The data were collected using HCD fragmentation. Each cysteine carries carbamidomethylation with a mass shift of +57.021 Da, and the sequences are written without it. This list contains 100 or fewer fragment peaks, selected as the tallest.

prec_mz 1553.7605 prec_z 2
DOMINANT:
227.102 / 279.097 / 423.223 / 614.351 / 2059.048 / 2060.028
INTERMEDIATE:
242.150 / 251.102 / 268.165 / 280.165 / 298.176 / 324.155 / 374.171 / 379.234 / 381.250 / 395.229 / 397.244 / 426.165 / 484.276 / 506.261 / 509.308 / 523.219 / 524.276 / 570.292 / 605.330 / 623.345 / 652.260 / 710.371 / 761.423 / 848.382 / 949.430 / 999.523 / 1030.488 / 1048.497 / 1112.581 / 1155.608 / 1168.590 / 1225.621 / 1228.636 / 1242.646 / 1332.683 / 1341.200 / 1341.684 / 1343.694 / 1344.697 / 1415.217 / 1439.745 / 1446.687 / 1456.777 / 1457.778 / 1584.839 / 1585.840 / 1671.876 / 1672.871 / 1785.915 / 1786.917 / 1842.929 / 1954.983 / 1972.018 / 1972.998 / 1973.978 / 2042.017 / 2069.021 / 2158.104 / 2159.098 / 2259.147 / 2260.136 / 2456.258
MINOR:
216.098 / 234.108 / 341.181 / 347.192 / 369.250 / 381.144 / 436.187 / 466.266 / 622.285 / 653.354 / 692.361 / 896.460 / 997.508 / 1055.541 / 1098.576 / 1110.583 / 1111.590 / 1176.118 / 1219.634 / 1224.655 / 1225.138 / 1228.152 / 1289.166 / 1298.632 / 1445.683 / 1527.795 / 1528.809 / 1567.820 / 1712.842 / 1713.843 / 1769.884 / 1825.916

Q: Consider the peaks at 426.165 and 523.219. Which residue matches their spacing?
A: gap=97.054; residue=proline (P); residue mass=97.053

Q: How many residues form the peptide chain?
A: Length: 29 residues.

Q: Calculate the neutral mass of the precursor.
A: In daltons, 3105.506, from (m/z − 1.00728) × 2.

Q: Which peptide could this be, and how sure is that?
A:
- DYFPEPVTVSWNSGALTSGVHTFPAVLQS	99%

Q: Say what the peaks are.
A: 423.223 PEPV internal; 279.097 b2; 614.351 y6; 1786.917 y18 13C; 251.102 a2; 426.165 b3; 280.165 PVT-18 internal; 324.155 PEP internal; 999.523 y9; 1672.871 y17 13C; 298.176 PVT internal; 1344.697 y13 13C; 1343.694 y13; 1585.840 y16 13C; 1242.646 y12; 1785.915 y18; 1671.876 y17; 1457.778 y14 13C; 374.171 FPE internal; 2159.098 y21 13C; 1456.777 y14; 397.244 PVTV internal; 1048.497 b9; 848.382 b7; 1584.839 y16; 1155.608 y11; 268.165 PAV internal; 1030.488 b9-18; 2259.147 y22; 761.423 y7; 484.276 PVTVS internal; 381.250 PAVL internal; 523.219 b4; 509.308 PAVLQ internal; 1954.983 y19-17; 652.260 b5; 949.430 b8; 1225.621 y12-17; 242.150 GAL internal; 2158.104 y21; 1439.745 y14-17; 234.108 y2; 347.192 y3; 216.098 y2-18; 1567.820 y16-17

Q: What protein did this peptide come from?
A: Immunoglobulin gamma-1 heavy chain (P0DOX5), residues 150 to 178; the same sequence is also encoded elsewhere (other genes: 4).

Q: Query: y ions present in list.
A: y2, y3, y6, y7, y9, y11, y12, y13, y14, y16, y17, y18, y21 and y22.